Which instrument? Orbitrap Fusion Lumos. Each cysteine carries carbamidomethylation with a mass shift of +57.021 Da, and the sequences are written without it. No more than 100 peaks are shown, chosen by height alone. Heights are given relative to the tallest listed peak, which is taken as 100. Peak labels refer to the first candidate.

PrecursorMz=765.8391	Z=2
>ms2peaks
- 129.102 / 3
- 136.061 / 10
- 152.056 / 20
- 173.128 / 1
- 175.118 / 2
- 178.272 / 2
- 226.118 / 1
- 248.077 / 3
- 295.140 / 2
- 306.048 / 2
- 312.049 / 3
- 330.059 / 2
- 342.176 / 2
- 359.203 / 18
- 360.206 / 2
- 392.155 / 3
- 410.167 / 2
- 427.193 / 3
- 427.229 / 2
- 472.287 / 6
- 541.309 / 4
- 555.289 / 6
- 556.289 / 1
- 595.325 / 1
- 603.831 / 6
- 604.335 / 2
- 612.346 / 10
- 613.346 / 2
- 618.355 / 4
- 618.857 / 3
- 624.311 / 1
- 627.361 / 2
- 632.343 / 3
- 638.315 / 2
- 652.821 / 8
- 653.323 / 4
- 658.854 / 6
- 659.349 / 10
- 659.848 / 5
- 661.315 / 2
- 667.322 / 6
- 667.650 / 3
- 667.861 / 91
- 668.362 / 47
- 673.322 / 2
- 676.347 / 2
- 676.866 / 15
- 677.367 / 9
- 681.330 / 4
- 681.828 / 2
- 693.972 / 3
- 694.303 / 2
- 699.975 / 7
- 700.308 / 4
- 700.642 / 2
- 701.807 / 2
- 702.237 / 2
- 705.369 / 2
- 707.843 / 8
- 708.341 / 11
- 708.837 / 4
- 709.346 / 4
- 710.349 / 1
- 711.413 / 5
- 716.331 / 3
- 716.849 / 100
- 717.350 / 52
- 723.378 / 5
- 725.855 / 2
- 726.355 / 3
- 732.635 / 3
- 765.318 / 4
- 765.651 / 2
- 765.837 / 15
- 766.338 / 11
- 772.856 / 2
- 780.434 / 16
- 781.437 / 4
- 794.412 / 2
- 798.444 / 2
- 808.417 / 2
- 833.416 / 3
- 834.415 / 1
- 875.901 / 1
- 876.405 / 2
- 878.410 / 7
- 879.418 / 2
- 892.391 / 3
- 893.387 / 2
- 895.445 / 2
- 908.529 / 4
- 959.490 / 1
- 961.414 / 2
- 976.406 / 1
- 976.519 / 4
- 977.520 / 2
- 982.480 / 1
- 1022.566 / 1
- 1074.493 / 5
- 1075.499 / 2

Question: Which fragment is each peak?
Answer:
y1 175.118
b3 226.118
b4-H2O 295.140
y3-NH3 342.176
y3 359.203
y3 iso1 360.206
b5-NH3 410.167
b5 427.193
internal PSNK 427.229
y4 472.287
y5-H3PO4 541.309
b6 555.289
b6 iso1 556.289
y6-H3PO4 612.346
y6-H3PO4 iso1 613.346
b7-H3PO4 624.311
y12-H3PO4(2+) 652.821
y12-H3PO4(2+) iso1 653.323
y13-H3PO4(2+) 681.330
y13-H3PO4(2+) iso1 681.828
y12(2+) 701.807
y7-H3PO4 711.413
precursor-H3PO4(2+) 716.849
precursor-H3PO4(2+) iso1 717.350
b8-H3PO4 723.378
precursor(2+) 765.837
precursor(2+) iso1 766.338
b9-H3PO4 794.412
y8-H3PO4 878.410
y8-H3PO4 iso1 879.418
b9 892.391
b9 iso1 893.387
b10-H3PO4 961.414
b11-H3PO4 1074.493
b11-H3PO4 iso1 1075.499

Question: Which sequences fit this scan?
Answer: AGPSNKS(ph)VAS(ph)LPSR
Posterior probability: 0.99
Lower-ranked matches: none in contention

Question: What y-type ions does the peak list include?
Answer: y1, y3, y4 and y12.